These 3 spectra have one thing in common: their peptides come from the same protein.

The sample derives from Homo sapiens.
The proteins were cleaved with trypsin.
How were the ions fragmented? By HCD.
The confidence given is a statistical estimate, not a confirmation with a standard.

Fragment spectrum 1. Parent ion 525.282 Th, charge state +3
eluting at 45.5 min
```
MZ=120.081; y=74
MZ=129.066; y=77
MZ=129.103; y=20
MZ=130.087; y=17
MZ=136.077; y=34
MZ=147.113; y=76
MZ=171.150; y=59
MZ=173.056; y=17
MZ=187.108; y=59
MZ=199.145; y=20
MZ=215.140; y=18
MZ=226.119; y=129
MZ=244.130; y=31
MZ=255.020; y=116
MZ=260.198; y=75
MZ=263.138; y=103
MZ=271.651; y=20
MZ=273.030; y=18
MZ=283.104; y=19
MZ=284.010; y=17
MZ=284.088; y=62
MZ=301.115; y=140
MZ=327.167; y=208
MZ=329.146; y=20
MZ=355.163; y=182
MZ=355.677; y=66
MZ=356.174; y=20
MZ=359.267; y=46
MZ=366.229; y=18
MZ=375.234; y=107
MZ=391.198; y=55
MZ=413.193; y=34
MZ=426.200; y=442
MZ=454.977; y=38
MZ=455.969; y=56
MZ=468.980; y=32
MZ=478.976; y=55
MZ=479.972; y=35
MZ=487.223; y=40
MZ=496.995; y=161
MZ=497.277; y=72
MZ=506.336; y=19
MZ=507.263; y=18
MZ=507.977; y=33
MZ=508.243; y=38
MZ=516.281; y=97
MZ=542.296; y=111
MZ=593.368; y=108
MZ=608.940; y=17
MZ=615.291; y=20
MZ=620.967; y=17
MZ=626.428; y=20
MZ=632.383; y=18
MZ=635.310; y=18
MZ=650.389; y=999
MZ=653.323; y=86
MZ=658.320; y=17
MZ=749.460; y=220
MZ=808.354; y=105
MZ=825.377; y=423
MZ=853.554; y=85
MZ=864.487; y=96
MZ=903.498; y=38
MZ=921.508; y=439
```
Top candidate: PQEAVQGDVGSFVLK
Confidence in the match: confident, 99%
Fragment annotation: imm(F) = 120.081, y1-H2O = 129.103, y1-NH3 = 130.087, y1 = 147.113, internal-GD = 173.056, b2 = 226.119, internal-VGS = 244.130, y2 = 260.198, internal-QGD = 301.115, a3 = 327.167, internal-QEA = 329.146, b3 = 355.163, y3 = 359.267, y7-H2O²⁺ = 366.229, y7²⁺ = 375.234, internal-VGSF = 391.198, b4 = 426.200, y4 = 506.336, b5-H2O = 507.263, b5-NH3 = 508.243, y10-H2O²⁺ = 516.281, y5 = 593.368, y6-H2O = 632.383, y6 = 650.389, b6 = 653.323, y7 = 749.460, b8-NH3 = 808.354, b8 = 825.377, y8 = 864.487, y9-H2O = 903.498, y9 = 921.508

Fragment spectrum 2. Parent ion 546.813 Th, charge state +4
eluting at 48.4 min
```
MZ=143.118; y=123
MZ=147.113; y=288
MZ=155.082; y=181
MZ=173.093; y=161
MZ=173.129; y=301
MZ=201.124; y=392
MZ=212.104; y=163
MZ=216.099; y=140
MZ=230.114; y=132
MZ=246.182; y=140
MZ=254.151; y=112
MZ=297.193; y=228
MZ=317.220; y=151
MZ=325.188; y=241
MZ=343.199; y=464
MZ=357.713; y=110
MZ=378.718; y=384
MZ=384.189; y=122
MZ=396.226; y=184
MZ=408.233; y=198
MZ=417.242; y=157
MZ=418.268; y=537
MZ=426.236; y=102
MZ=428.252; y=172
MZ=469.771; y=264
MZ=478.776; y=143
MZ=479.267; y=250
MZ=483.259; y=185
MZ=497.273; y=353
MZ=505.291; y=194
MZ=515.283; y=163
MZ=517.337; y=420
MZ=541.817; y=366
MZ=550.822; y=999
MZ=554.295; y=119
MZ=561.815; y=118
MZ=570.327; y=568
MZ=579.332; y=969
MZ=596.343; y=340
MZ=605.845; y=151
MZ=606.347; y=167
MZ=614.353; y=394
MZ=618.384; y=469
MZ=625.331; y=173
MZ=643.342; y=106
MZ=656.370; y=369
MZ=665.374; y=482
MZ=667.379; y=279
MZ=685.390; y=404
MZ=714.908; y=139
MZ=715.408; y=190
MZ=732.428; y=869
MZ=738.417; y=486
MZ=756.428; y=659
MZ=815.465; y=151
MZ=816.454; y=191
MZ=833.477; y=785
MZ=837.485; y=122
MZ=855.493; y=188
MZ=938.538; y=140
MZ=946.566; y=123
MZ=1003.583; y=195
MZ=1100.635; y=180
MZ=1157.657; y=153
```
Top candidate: LSGTVGVAAVTAGPGLTNTVTAVK
Confidence in the match: confident, 99%
Fragment annotation: y1 = 147.113, internal-GP = 155.082, internal-TA = 173.093, a2 = 173.129, b2 = 201.124, internal-GPG = 212.104, internal-TN = 216.099, internal-TAG = 230.114, y2 = 246.182, y3 = 317.220, internal-GPGL = 325.188, internal-AAVT = 343.199, y7-H2O²⁺ = 357.713, y8-H2O²⁺ = 408.233, y8²⁺ = 417.242, y4 = 418.268, internal-PGLTN = 483.259, b6-H2O = 497.273, b6 = 515.283, y5 = 517.337, y11-H2O²⁺ = 541.817, y11²⁺ = 550.822, y12-H2O²⁺ = 570.327, y12²⁺ = 579.332, b7-H2O = 596.343, y13-H2O²⁺ = 605.845, y13-H2O²⁺ M+1 = 606.347, b7 = 614.353, y6 = 618.384, y14-H2O²⁺ = 656.370, y14²⁺ = 665.374, b8-H2O = 667.379, b8 = 685.390, y15²⁺ = 714.908, y7-NH3 = 715.408, y7 = 732.428, b9-H2O = 738.417, b9 = 756.428, y8-H2O = 815.465, y8-NH3 = 816.454, y8 = 833.477, b10-H2O = 837.485, b10 = 855.493, b11-H2O = 938.538, y9 = 946.566, y10 = 1003.583, y11 = 1100.635, y12 = 1157.657

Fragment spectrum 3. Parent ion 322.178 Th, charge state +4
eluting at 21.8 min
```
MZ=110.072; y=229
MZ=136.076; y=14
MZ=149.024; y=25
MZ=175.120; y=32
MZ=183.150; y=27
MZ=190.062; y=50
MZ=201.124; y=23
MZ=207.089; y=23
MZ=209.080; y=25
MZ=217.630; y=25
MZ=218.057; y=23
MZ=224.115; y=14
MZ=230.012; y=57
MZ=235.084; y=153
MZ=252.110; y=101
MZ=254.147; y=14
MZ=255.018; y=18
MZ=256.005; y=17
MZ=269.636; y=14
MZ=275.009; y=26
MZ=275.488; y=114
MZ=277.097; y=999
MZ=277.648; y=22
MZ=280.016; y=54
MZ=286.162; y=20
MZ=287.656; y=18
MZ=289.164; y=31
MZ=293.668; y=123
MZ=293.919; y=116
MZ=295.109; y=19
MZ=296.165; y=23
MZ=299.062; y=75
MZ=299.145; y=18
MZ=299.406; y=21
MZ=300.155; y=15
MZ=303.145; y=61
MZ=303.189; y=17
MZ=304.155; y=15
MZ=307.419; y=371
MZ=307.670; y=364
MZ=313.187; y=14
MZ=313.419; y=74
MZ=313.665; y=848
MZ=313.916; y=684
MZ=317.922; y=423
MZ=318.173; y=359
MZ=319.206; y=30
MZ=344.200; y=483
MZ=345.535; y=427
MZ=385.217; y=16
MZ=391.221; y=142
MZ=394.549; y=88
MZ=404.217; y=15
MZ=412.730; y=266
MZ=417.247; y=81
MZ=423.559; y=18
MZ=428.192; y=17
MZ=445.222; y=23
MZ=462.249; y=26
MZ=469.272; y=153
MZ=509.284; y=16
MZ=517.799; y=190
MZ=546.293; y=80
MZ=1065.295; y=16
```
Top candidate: NHPLHIRENR
Confidence in the match: confident, 99%
Fragment annotation: imm(H) = 110.072, y1 = 175.120, a2 = 224.115, b2-NH3 = 235.084, b2 = 252.110, y6³⁺ = 275.488, y4²⁺ = 287.656, y2 = 289.164, y9⁴⁺ = 293.668, y9⁴⁺ M+1 = 293.919, b5²⁺ = 300.155, y7³⁺ = 313.187, prec-NH3⁴⁺ = 317.922, prec-NH3⁴⁺ M+1 = 318.173, y5²⁺ = 344.200, y8³⁺ = 345.535, y9³⁺ = 391.221, y6-NH3²⁺ = 404.217, y6²⁺ = 412.730, b4-NH3 = 445.222, b4 = 462.249, y7²⁺ = 469.272, y8-NH3²⁺ = 509.284, y8²⁺ = 517.799

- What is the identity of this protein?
  2-hydroxyacyl-CoA lyase 2 (ILVBL, A1L0T0).

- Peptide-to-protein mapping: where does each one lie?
  LSGTVGVAAVTAGPGLTNTVTAVK (111-134), NHPLHIRENR (328-337), PQEAVQGDVGSFVLK (390-404).

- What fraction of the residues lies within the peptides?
  Coverage: 49 of 632 residues, 8%.